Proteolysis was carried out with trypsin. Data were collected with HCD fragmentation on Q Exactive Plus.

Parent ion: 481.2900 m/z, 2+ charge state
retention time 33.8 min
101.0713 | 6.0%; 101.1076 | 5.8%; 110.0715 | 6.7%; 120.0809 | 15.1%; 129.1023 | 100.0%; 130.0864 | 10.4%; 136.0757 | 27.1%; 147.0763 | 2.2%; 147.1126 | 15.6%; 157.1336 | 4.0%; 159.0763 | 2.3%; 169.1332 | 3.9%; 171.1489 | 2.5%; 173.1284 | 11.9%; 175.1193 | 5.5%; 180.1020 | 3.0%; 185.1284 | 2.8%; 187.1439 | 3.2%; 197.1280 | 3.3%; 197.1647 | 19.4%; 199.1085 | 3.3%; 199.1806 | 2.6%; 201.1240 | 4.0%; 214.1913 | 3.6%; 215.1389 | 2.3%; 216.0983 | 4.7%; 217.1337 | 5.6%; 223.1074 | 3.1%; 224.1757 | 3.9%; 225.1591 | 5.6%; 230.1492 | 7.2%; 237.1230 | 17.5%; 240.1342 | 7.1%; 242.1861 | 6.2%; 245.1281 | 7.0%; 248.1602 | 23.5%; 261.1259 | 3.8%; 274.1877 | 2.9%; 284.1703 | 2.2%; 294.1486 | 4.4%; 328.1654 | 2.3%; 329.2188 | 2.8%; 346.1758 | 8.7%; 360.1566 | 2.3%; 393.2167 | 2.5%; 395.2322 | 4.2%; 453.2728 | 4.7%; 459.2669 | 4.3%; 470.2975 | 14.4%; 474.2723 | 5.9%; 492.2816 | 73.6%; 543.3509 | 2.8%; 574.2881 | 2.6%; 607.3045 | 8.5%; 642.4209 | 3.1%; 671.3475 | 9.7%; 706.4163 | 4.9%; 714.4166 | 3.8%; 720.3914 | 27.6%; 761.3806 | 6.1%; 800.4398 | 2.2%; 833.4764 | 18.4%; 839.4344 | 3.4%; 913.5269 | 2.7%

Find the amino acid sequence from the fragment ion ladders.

For precursor m/z 481.2900 and charge 2+: neutral mass 960.565 Da.

Beginning at water plus a proton (19.018), read the y ions from the C-terminus:
y1 147.1126: +128.0948 = K
y2 248.1602: +101.0476 = T
y3 395.2322: +147.0720 = F
y4 492.2816: +97.0494 = P
y5 607.3045: +115.0229 = D
y6 720.3914: +113.0869 = L/I
y7 833.4764: +113.0850 = L/I
MH+ exceeds the last y ion by 128.10, corresponding to K

Take a proton (1.007) as the start and read the b series from the N-terminus:
b2 242.1861: +241.1788 = a gap (could be K + L/I, in either order)
b4 470.2975: +228.1114 = a gap (could be D + L/I, or E + V, or M + P, in either order)
b6 714.4166: +244.1191 = a gap (could be F + P, or L/I + M, in either order)
Whole peptide (MH+, less water) minus the last b ion: 229.15 = a gap (could be K + T, in either order)

The matching sequence is KILDPFTK, which has a calculated mass of 960.564 Da. The mass differences alone cannot distinguish L from I.

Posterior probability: 99%
Labelled peaks:
y1: 147.11
y2: 248.16
y3: 395.23
y4: 492.28
y5: 607.30
y6: 720.39
y7: 833.48
b2: 242.19
b4: 470.30
b6: 714.42
y1-H2O: 129.10
y1-NH3: 130.09
y2-H2O: 230.15
y4-H2O: 474.27
b2-H2O: 224.18
b2-NH3: 225.16
b4-NH3: 453.27
a1: 101.11
a2: 214.19
PF-CO internal: 217.13
PF internal: 245.13
PFT-H2O internal: 328.17
PFT internal: 346.18
DPF internal: 360.16
imm F: 120.08